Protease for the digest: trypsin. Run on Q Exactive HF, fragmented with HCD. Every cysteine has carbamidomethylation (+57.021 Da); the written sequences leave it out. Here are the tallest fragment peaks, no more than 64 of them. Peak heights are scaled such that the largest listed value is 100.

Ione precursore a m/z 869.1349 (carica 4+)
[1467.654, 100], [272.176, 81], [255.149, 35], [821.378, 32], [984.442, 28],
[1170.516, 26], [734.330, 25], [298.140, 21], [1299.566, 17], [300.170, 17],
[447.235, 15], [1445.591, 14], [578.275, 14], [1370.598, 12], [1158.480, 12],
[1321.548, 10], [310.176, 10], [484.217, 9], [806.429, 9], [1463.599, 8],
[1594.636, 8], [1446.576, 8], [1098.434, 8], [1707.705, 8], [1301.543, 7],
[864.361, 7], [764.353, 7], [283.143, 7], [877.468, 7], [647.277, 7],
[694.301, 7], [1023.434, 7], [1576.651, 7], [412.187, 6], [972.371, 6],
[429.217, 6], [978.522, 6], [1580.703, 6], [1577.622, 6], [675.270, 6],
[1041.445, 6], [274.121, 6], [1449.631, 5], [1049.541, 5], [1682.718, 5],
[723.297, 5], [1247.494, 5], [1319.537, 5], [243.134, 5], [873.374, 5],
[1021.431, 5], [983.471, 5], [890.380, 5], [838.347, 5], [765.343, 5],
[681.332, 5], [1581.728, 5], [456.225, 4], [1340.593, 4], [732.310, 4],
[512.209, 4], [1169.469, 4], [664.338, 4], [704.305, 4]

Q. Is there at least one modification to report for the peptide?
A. No, there is none to report.

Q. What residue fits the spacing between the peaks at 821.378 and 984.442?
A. The interval measures 163.064 and matches tyrosine (Y), residue mass 163.063.

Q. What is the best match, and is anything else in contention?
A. WIEFAPHVNMDYDGSMIPAEWYGWMHYK
Probability: 0.99

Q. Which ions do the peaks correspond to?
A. 243.134 is internal IE, 272.176 is a(2), 298.140 is internal PAE, 300.170 is b(2), 310.176 is y(2), 429.217 is b(3), 447.235 is y(3), 484.217 is y(7)-17^2, 512.209 is internal GWMH, 578.275 is y(4), 647.277 is internal PAEWY, 694.301 is internal PHVNMD, 704.305 is internal PAEWYG, 734.330 is y(11)^2, 764.353 is y(5), 821.378 is y(6), 873.374 is b(15)-17^2, 984.442 is y(7), 1170.516 is y(8), 1299.566 is y(9), 1340.593 is b(11), 1370.598 is y(10), 1449.631 is y(24)^2, 1467.654 is y(11)

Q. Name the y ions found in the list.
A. y2, y3, y4, y5, y6, y7, y8, y9, y10, y11 and y24.

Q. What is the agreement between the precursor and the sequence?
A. Computed m/z 869.1359, giving -1.1 ppm error.

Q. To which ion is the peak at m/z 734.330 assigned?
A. m/z 734.330: y(11)^2, the last 11 residues (PAEWYGWMHYK), charge 2+.

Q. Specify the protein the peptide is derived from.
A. NADH dehydrogenase [ubiquinone] 1 alpha subcomplex subunit 12 (ND-B17.2, Q9VQD7), residues 64 to 91.